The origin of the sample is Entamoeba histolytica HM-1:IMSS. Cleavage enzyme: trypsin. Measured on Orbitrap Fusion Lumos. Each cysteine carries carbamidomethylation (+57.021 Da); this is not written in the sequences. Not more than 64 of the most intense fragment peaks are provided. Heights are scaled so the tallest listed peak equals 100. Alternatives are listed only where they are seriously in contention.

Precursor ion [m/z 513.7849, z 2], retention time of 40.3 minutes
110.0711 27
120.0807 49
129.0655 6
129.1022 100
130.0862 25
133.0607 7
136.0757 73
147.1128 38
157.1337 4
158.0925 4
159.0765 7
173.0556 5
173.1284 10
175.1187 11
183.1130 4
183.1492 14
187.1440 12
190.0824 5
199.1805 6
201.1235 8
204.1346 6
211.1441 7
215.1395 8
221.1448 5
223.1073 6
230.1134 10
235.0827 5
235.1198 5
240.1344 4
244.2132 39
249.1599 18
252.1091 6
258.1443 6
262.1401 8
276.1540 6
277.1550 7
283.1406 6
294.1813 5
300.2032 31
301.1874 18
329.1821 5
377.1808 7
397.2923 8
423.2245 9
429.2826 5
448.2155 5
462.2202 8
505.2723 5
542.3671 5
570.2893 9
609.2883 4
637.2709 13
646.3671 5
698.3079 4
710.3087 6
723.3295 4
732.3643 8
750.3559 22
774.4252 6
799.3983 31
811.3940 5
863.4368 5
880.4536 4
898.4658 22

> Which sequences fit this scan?
KVTQFFEK
Estimated probability: 99%

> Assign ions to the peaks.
{"immonium F": 120.0807, "y(1)-18": 129.1022, "y(1)-17": 130.0862, "y(1)": 147.1128, "b(2)-17": 211.1441, "y(2)-18": 258.1443, "y(2)": 276.1540, "VTQ internal": 329.1821, "TQF internal": 377.1808, "y(3)": 423.2245, "precursor-17^2": 505.2723, "y(4)": 570.2893, "y(6)": 799.3983, "b(7)-17": 863.4368, "b(7)": 880.4536, "y(7)": 898.4658}

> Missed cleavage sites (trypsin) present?
1 altogether: after K1.